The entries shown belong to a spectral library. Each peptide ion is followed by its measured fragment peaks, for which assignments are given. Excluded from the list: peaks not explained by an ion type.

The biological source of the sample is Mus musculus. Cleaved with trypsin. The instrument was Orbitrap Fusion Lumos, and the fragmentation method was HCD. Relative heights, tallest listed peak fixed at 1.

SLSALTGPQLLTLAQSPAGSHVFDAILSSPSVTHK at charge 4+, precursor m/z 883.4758
[
101.071 <0.14> [immonium Q]
110.072 <0.14> [immonium H]
173.128 <1.00> [a2+]
185.129 <0.17> [internal AL]
201.123 <0.61> [b2+]
215.140 <0.15> [internal LT]
226.118 <0.28> [internal PQ]
270.144 <0.38> [b3-H2O+]
284.172 <0.19> [y2+]
288.156 <0.23> [b3+]
341.182 <0.71> [b4-H2O+]
359.193 <0.35> [b4+]
385.219 <0.20> [y3+]
396.225 <0.18> [internal GPQL]
444.281 <0.15> [a5+]
454.268 <0.18> [b5-H2O+]
472.276 <0.19> [b5+]
555.312 <0.18> [b6-H2O+]
573.325 <0.16> [b6+]
668.371 <0.49> [y6+]
755.405 <0.26> [y7+]
842.434 <0.55> [y8+]
955.518 <0.48> [y9+]
975.508 <0.78> [y19++]
1019.025 <0.49> [y20++]
1074.547 <0.30> [y21-NH3++]
1083.065 <0.19> [y21++]
1118.571 <0.60> [y22++]
1139.637 <0.18> [y11+]
1175.117 <0.25> [y23++]
1225.642 <0.51> [y24++]
1282.193 <0.20> [y25++]
1401.736 <0.22> [y13+]
]
Probability: 0.99

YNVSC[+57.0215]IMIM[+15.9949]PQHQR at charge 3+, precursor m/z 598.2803
[
104.053 <0.07> [immonium M]
110.071 <0.27> [immonium H]
133.043 <0.07> [immonium C(cam)]
136.076 <1.00> [immonium Y]
175.118 <0.13> [y1+]
246.127 <0.07> [internal C[+57.0215]I-CO]
248.069 <0.14> [internal SC[+57.0215]]
261.086 <0.14> [b2-NH3+]
261.126 <0.05> [internal IM[+15.9949]]
274.121 <0.08> [internal C[+57.0215]I]
278.113 <0.56> [b2+]
303.178 <0.09> [y2+]
361.154 <0.08> [internal SC[+57.0215]I]
406.693 <0.04> [y6++]
440.237 <0.07> [y3+]
528.755 <0.05> [y8++]
665.348 <0.55> [y5+]
676.830 <0.06> [y11-CH4SO++]
708.824 <0.09> [y11++]
748.384 <0.09> [y6-CH4SO+]
812.387 <0.11> [y6+]
861.472 <0.05> [y7-CH4SO+]
925.464 <0.09> [y7+]
992.506 <0.12> [y8-CH4SO+]
1056.499 <0.07> [y8+]
]
Probability: 0.90
Runners-up: YNVSC[+57.0215]IM[+15.9949]IMPQHQR [0.10]

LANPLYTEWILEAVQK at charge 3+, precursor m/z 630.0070
[
102.055 <0.22> [immonium E]
129.102 <0.36> [y1-H2O+]
130.086 <0.06> [y1-NH3+]
136.076 <0.30> [immonium Y]
147.113 <0.11> [y1+]
157.133 <0.24> [a2+]
159.092 <1.00> [immonium W]
183.149 <0.11> [internal PL-CO]
185.128 <0.25> [b2+]
211.144 <0.08> [internal PL]
243.133 <0.09> [internal LE]
257.160 <0.09> [y2-H2O+]
258.144 <0.24> [y2-NH3+]
275.171 <0.23> [y2+]
299.171 <0.24> [b3+]
314.171 <0.08> [internal LEA]
374.204 <0.08> [internal PLY]
445.276 <0.27> [y4+]
574.317 <0.36> [y5+]
687.403 <0.96> [y6+]
800.480 <0.22> [y7+]
986.554 <0.16> [y8+]
1088.537 <0.08> [b9+]
1216.650 <0.08> [y10+]
]
Probability: 0.90